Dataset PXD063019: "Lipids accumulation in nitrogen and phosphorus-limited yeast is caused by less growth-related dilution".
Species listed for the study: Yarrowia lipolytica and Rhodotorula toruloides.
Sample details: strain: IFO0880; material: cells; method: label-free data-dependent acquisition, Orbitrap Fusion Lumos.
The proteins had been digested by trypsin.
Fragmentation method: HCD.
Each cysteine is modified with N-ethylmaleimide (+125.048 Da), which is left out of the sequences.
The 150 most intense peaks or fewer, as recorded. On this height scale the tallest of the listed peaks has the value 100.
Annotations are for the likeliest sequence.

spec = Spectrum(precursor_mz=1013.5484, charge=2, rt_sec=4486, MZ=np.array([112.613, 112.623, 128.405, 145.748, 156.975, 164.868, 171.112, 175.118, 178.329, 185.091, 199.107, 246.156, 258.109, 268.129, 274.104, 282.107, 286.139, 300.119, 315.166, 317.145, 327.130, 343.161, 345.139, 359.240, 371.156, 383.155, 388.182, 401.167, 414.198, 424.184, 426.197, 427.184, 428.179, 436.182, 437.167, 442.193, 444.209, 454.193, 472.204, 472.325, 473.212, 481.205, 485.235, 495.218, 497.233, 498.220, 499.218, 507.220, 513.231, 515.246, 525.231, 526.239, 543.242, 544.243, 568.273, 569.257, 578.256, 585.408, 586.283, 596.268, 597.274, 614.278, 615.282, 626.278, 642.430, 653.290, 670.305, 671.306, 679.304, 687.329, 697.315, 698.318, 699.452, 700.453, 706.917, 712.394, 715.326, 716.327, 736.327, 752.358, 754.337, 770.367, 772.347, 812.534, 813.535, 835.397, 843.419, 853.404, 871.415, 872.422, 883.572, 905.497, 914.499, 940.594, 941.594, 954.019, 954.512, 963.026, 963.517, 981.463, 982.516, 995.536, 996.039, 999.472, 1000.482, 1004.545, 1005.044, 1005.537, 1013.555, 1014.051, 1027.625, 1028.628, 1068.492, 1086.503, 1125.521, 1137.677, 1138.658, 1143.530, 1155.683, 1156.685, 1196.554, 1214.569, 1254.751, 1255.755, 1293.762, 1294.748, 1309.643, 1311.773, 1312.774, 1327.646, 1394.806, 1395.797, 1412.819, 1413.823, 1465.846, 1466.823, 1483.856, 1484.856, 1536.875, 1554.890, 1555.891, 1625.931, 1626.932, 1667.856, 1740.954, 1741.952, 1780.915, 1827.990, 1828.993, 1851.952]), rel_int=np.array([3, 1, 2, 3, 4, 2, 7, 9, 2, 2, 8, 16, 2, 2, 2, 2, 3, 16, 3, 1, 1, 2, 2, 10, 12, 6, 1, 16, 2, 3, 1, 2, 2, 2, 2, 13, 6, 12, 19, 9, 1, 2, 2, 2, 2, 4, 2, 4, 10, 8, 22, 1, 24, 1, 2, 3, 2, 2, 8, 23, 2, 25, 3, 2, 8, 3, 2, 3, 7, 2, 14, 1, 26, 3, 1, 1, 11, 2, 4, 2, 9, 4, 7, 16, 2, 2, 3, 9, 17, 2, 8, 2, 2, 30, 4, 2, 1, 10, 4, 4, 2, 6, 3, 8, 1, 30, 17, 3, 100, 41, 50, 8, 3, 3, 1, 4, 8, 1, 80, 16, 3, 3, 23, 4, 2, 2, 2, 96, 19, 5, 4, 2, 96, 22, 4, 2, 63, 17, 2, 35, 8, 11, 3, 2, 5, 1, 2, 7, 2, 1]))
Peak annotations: a2 = 171.112, y1 = 175.118, internal-PS = 185.091, b2 = 199.107, y2 = 246.156, internal-DAA = 258.109, b3-H2O = 268.129, internal-SDA = 274.104, internal-PSD-H2O = 282.107, b3 = 286.139, internal-PSD = 300.119, internal-VQS = 315.166, internal-SDAA = 345.139, y3 = 359.240, internal-PSDA = 371.156, b4-H2O = 383.155, b4 = 401.167, internal-PSDAA = 442.193, a5 = 444.209, b5-H2O = 454.193, b5 = 472.204, y4 = 472.325, b5 isotope = 473.212, internal-PSDAAA = 513.231, a6 = 515.246, b6-H2O = 525.231, b6-H2O isotope = 526.239, b6 = 543.242, b6 isotope = 544.243, y5 = 585.408, a7 = 586.283, b7-H2O = 596.268, b7-H2O isotope = 597.274, b7 = 614.278, b7 isotope = 615.282, y6 = 642.430, a8 = 687.329, b8-H2O = 697.315, b8-H2O isotope = 698.318, y7 = 699.452, y7 isotope = 700.453, y15++ = 706.917, b8 = 715.326, b8 isotope = 716.327, b9-H2O = 754.337, b9 = 772.347, y8 = 812.534, y8 isotope = 813.535, a10 = 843.419, b10-H2O = 853.404, b10 = 871.415, b10 isotope = 872.422, y9 = 883.572, y20-H2O++ = 905.497, y20++ = 914.499, y10 = 940.594, y10 isotope = 941.594, y21-H2O++ = 954.019, y21++ = 963.026, b11-H2O = 981.463, b11 = 999.472, b11 isotope = 1000.482, parent-H2O++ = 1004.545, parent-H2O++ isotope = 1005.044, parent-H2O++ 2nd isotope = 1005.537, parent++ = 1013.555, parent++ isotope = 1014.051, y11 = 1027.625, y11 isotope = 1028.628, b12-H2O = 1068.492, b12 = 1086.503, b13-H2O = 1125.521, y12-H2O = 1137.677, y12-NH3 = 1138.658, b13 = 1143.530, y12 = 1155.683, y12 isotope = 1156.685, b14-H2O = 1196.554, b14 = 1214.569, y13 = 1254.751, y13 isotope = 1255.755, y14-H2O = 1293.762, y14-NH3 = 1294.748, b15-H2O = 1309.643, y14 = 1311.773, y14 isotope = 1312.774, b15 = 1327.646, y15-H2O = 1394.806, y15 = 1412.819, y15 isotope = 1413.823, y16-H2O = 1465.846, y16-NH3 = 1466.823, y16 = 1483.856, y16 isotope = 1484.856, y17-H2O = 1536.875, y17 = 1554.890, y17 isotope = 1555.891, y18 = 1625.931, y18 isotope = 1626.932, b19 = 1667.856, y19 = 1740.954, y19 isotope = 1741.952, y20 = 1827.990, y20 isotope = 1828.993
Candidates, best first:
1. TPSDAAATGVQSGALGGLLIAR 0.99
Theoretical neutral mass: 2025.0855 Da | Precursor error: -1.6 ppm | Share of listed intensity explained: 92% | Bonds covered: 21 of 21 | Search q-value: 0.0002 | Order not shown by the fragments: none